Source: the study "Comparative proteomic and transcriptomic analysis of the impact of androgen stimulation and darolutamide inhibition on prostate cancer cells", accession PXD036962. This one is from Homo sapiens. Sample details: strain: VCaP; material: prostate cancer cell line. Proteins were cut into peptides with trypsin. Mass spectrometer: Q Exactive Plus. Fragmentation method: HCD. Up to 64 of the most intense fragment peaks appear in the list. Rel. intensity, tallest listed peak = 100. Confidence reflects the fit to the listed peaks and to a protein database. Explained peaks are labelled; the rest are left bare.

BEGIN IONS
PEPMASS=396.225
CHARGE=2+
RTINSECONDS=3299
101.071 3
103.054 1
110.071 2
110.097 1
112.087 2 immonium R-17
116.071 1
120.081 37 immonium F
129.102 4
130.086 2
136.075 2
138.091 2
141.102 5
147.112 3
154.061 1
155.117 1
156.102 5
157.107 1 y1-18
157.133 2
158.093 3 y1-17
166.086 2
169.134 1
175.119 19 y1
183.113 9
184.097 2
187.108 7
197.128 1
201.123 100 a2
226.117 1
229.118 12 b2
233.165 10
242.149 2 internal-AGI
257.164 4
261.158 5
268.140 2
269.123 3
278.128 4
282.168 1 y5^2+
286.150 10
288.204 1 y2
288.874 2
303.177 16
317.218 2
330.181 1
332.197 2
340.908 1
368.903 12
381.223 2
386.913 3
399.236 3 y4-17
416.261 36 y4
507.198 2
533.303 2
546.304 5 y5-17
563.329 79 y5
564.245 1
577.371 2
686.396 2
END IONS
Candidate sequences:
* VEFAGIR | likely